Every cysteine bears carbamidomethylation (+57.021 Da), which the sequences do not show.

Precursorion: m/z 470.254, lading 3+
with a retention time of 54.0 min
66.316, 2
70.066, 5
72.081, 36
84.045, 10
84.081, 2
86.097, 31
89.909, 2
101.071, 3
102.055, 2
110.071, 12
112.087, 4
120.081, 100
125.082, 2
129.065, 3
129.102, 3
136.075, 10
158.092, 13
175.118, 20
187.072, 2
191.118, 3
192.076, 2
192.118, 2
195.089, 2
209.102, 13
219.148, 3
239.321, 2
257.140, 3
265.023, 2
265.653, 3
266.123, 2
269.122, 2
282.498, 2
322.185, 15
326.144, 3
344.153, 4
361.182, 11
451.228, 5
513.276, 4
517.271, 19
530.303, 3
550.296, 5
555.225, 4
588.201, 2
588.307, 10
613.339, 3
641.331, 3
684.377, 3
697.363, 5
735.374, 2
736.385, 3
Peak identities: 120.081 Imm-F; 72.081 Imm-V; 86.097 Imm-L/I; 175.118 y1; 322.185 y2; 158.092 y1-NH3; 84.045 Imm-E-H2O; 550.296 y4; 697.363 y5; 451.228 y3; 513.276 b4; 112.087 Imm-R-NH3; 191.118 b3-H2O 2+; 257.140 b4 2+; 641.331 b5; 613.339 a5; 101.071 Imm-Q; 102.055 Imm-E
Peptide candidates:
  LRENQAFVEFR, 0.90
Mods: none
Theoretical neutral mass: 1407.7259 Da
Explained intensity: 64%
Bond coverage: 7 of 10
Protein's organism: Felis catus
Measured neutral mass: 1407.740 Da
Order taken from the database: L1-N4

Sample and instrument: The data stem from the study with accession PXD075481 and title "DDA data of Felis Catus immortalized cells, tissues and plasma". Species of origin: Felis catus. Experimental condition: material: brain tissue; health: healthy. Protease: trypsin. Instrument = Q Exactive HF; fragmentation = HCD.